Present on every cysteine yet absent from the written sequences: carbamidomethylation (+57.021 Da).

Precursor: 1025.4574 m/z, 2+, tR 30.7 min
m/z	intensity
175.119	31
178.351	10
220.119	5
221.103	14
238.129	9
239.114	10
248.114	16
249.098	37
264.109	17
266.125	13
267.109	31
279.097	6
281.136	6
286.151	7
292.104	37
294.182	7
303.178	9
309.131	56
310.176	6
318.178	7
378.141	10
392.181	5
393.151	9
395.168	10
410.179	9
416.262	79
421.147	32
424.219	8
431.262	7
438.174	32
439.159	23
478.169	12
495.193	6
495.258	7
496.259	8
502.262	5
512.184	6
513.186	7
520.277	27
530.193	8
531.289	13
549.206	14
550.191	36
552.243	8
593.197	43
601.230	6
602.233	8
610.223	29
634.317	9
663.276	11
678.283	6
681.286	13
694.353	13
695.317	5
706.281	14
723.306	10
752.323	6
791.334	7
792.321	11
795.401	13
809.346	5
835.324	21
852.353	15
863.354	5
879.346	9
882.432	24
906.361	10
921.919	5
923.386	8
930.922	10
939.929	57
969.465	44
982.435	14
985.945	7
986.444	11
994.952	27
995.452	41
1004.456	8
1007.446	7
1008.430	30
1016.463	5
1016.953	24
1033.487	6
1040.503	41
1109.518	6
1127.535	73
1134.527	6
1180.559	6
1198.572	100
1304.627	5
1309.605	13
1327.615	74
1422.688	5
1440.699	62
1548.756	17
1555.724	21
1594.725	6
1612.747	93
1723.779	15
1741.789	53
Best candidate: (+43.01)-QHEGDLEASASSTYDLQR
ID confidence: 0.65
Lower-ranked matches: another sequence or form - 0.35
Observed mass: 2048.900 Da
Peak assignments: 1198.572 is y11, 1612.747 is y15, 416.262 is y3, 1327.615 is y12, 1127.535 is y10, 1440.699 is y13, 939.929 is y17++, 309.131 is b2, 1741.789 is y16, 969.465 is y8, 593.197 is b5-NH3, 1040.503 is y9, 292.104 is b2-NH3, 249.098 is int. HE-H2O, 421.147 is b3-NH3, 438.174 is b3, 267.109 is int. HE, 175.119 is y1, 610.223 is b5, 1016.953 is precursor-NH3++, 882.432 is y7, 439.159 is int. HEGD, 835.324 is b7-NH3, 1555.724 is y14, 1723.779 is y16-H2O, 852.353 is b7, 706.281 is b6-NH3, 795.401 is y6, 1309.605 is y12-H2O, 694.353 is y5, 531.289 is y4, 478.169 is b4-NH3, 930.922 is y17-H2O++, 723.306 is b6, 906.361 is b8-NH3, 239.114 is int. HE-CO, 303.178 is y2, 410.179 is a3, 923.386 is b8, 286.151 is y2-NH3, 1180.559 is y11-H2O, 1594.725 is y15-H2O, 495.193 is b4, 1109.518 is y10-H2O, 281.136 is a2, 279.097 is int. YD, 392.181 is int. YDL, 1016.463 is precursor-H2O++, 1422.688 is y13-H2O

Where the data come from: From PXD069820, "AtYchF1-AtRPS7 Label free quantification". The analysed material came from Arabidopsis thaliana. Digestion protease: trypsin. Which instrument and fragmentation? Orbitrap Fusion Lumos and HCD.